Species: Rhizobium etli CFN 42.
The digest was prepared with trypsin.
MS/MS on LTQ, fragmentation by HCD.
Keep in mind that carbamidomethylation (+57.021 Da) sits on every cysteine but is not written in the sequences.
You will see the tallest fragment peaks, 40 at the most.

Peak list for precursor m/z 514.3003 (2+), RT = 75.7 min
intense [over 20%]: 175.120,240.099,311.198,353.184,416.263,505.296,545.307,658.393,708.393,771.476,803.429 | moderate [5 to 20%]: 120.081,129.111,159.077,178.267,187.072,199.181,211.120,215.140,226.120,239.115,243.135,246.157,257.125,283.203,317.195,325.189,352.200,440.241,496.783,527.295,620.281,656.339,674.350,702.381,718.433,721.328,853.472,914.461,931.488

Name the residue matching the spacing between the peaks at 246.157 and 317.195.
The step is 71.038; alanine (A) has residue mass 71.037 and matches it.

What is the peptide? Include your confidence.
QQLLEVAAR 0.99

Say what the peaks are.
175.120	y1
215.140	internal LE-CO
239.115	b2-H2O
240.099	b2-NH3
243.135	internal LE
246.157	y2
257.125	b2
317.195	y3
352.200	b3-H2O
353.184	b3-NH3
416.263	y4
505.296	p-H2O^2
527.295	y5-H2O
545.307	y5
658.393	y6
771.476	y7

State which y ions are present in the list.
y1, y2, y3, y4, y5, y6 and y7.